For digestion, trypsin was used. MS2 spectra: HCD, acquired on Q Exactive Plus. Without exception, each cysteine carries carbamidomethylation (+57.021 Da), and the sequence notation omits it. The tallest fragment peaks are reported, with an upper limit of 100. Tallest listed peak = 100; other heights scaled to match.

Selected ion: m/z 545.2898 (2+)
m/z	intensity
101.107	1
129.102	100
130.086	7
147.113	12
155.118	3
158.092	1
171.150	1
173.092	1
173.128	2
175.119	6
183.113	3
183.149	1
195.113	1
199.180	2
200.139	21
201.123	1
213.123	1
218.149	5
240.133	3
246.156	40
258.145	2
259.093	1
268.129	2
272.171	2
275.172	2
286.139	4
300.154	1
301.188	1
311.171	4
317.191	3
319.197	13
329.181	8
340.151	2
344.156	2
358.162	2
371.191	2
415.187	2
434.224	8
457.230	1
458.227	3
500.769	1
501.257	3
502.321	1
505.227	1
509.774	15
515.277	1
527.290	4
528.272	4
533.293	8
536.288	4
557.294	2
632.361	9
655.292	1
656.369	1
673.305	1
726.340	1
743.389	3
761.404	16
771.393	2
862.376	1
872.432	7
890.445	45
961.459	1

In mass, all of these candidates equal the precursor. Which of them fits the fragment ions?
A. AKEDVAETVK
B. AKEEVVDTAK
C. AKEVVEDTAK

B = AKEEVVDTAK. Totals of matched b and y ions: 6 for A, 15 for B and 12 for C.

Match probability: 90%
Fragment assignments:
ion	m/z
immonium K	101.11
y1-H2O+	129.10
y1-NH3+	130.09
y1+	147.11
int(TA)	173.09
b2-NH3+	183.11
b2+	200.14
y2-NH3+	201.12
y2+	218.15
y5-H2O++	258.15
int(EE)	259.09
a3+	301.19
b3-H2O+	311.17
y3+	319.20
b3+	329.18
int(EEV-H2O)	340.15
int(EEV)	358.16
y4+	434.22
int(EEVV)	457.23
b4+	458.23
y9-H2O++	500.77
y9-NH3++	501.26
y9++	509.77
y5-H2O+	515.28
y5+	533.29
p-H2O++	536.29
b5+	557.29
y6+	632.36
y7-H2O+	743.39
y7+	761.40
b7+	771.39
b8+	872.43
y8+	890.45